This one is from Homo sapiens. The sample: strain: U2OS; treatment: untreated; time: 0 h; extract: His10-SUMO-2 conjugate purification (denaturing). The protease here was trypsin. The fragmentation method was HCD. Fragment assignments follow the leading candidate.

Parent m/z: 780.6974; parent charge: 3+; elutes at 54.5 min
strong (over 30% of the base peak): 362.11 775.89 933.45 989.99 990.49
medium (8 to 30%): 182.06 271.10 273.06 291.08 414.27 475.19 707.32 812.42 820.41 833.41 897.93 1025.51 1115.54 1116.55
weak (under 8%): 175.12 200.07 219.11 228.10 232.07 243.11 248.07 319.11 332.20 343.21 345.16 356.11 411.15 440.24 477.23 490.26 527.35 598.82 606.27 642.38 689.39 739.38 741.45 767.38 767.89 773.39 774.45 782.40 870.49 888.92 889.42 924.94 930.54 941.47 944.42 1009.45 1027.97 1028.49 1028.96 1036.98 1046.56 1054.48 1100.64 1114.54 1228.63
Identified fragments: 175.12 = y1 +R; 343.21 = y3 +PA; 812.42 = y7; 598.82 = y10 2+ +LRD; 775.89 = y13 2+ +PQE; 833.41 = y14 2+ +D; 897.93 = y15 2+ +E; 933.45 = y16 2+ +A; 989.99 = y17 2+ +L; 1025.51 = y18 2+ +A; 291.08 = b2 +(carb)-SC(cam); 362.11 = b3 +A; 475.19 = b4 +L; 707.32 = b12 2+; 767.38 = y13-NH3 2+; 888.92 = y15-H2O 2+; 889.42 = y15-NH3 2+; 924.94 = y16-NH3 2+; 273.06 = b2-H2O; 232.07 = int(C(cam)A); 345.16 = int(C(cam)AL); 739.38 = int(PQELRD); 767.89 = y13-NH3 2+ isotope; 990.49 = y17 2+ isotope
Peptide matches: {"(carb)-SC(cam)ALAEDPQELRDGFQHPAR": "99%"}
Modifications: carbamylation on the N-terminus and carbamidomethylation on C2
Calculated monoisotopic mass: 2339.0713 Da
Error: -0.4 ppm
Source protein: Cell division cycle and apoptosis regulator protein 1 (CCAR1, Q8IX12)
Species: Homo sapiens
Residues whose order the peaks leave open: S1-C2, P8-E10, L11-R12, G14-H17, P18-A19